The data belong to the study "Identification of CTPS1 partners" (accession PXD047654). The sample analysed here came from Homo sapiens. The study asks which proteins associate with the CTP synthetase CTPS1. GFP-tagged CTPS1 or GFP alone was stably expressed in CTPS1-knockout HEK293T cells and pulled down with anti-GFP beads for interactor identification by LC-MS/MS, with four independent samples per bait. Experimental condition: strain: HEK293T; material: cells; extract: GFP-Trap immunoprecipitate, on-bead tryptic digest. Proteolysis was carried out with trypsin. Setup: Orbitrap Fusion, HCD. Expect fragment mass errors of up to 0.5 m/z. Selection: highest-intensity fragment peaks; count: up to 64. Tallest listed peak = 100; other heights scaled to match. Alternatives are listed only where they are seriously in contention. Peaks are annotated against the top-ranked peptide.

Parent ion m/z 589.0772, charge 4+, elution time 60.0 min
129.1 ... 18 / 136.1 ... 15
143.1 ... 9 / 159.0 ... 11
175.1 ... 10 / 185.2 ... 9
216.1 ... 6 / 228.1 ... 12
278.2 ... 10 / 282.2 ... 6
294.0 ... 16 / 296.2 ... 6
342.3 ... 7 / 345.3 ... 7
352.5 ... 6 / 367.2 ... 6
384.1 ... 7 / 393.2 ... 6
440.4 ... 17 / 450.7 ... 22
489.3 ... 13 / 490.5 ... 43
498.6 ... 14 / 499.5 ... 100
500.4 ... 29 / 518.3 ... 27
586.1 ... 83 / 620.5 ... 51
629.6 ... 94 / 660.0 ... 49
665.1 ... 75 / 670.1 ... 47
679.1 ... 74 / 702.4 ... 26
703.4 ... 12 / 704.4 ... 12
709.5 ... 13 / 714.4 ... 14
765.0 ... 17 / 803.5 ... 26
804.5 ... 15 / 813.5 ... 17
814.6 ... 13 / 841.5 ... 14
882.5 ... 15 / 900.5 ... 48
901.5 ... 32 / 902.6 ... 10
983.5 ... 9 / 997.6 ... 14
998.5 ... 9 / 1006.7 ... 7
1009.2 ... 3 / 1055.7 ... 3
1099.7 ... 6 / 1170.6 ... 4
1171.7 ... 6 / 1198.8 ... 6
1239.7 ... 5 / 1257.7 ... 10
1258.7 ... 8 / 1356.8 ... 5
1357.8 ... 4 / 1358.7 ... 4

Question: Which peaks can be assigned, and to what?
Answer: 216.1: y3 2+ +HFK; 518.3: y4 +S; 702.4: y6 +AI; 803.5: y7 +T; 900.5: y8 +P; 997.6: y9 +P; 499.5: y9 2+; 159.0: b2 +AS; 489.3: b5 +SKD; 1055.7: b10; 1170.6: b11 +D; 586.1: b11 2+; 1257.7: b12 +S; 629.6: b12 2+; 1356.8: b13 +V; 679.1: b13 2+; 129.1: y1-H2O; 882.5: y8-H2O; 228.1: b3-H2O; 1239.7: b12-H2O; 620.5: b12-H2O 2+; 670.1: b13-H2O 2+; 703.4: y6 isotope; 804.5: y7 isotope; 901.5: y8 isotope; 998.5: y9 isotope; 1258.7: b12 isotope; 1357.8: b13 isotope

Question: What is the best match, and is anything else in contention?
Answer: {"ASSKDAIRLLDSVPPTAISHFK": "99%"}

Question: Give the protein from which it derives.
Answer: Nucleolar RNA helicase 2 (DDX21, Q9NR30), residues 574 to 595.

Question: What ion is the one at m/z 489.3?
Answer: m/z 489.3: b5, the first 5 residues (ASSKD), charge 1+.